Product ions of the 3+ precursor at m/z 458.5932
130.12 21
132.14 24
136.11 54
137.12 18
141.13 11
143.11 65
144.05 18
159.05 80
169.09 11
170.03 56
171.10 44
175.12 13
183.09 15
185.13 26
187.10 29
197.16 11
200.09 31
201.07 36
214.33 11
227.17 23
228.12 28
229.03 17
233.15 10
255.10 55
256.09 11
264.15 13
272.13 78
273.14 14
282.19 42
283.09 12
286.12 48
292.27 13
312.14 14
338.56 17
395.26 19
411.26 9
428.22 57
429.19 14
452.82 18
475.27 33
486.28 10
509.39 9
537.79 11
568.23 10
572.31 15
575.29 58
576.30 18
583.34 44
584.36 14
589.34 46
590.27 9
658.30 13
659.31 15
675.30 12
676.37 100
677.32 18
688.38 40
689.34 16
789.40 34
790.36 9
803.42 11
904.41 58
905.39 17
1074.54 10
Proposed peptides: {"WIGLDLSNGK(+8)PR(+10)": "very high"}
Mods: a heavy SILAC label on K10 and a heavy SILAC label on R12 | Elemental formula: C49[13C]12H98N12[15N]6O17 | Monoisotopic mass: 1372.7582 Da | Error: -0.3 ppm | Share of listed intensity explained: 38% | Cleavages seen: 9 of 11 | From protein: T-complex protein 1 subunit alpha (TCP1, P17987) | Position in protein: 485-496 | Organism: Homo sapiens | Observed mass: 1372.758 Da | Stretches of unproven order: W1-I2, G9-K10
Fragment matches: y6 at 676.37; W immonium at 159.05; a2 at 272.13; y8 at 904.41; y5 at 589.34; y2 at 282.19; y7 at 789.40; y4 at 475.27; y1 at 185.13; y7++ at 395.26; y6 13C at 677.32; y8 13C at 905.39; y6++ at 338.56; y6-NH3 at 659.31; y5-NH3 at 572.31; y2-H2O or y7+++ at 264.15; y10++ or b10-H2O++ at 537.79; y10 at 1074.54; y5 13C at 590.27; y7 13C at 790.36; y9++ at 509.39

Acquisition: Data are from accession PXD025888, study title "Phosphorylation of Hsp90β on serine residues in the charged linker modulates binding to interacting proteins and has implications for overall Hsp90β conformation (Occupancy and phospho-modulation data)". Sample organism: Homo sapiens. The instrument was Orbitrap Fusion. Fragment masses are of low resolution, good to about 0.5 m/z.